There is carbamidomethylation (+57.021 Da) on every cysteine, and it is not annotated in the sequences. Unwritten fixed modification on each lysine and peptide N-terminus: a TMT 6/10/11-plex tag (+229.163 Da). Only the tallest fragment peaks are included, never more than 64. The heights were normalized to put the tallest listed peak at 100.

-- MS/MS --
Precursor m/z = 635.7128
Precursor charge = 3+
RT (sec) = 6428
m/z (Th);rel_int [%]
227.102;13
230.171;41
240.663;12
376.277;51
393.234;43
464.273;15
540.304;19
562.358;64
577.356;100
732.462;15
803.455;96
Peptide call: YAIPEVASLGIWK (confidence 0.99)
PTMs: only the fixed ones
Precursor mass error: -0.6 ppm
Intensity explained: 93%
Source protein: Complement C3a.1 precursor (c3a.1, A0A8M1P7C1)
Order not shown by the fragments: P4-E5, V6-L9, G10-I11
Ion assignments:
227.102 → int PE
230.171 → whole tag
376.277 → y1+
393.234 → b1+
464.273 → b2+
562.358 → y2+
577.356 → b3+
732.462 → y4+
803.455 → b5+

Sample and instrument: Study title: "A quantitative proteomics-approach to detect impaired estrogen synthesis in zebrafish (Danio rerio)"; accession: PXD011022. Species: Danio rerio. The sample: material: testis; time: 21 days exposure. Peptides were generated by digestion with trypsin. Spectrometer: Q Exactive.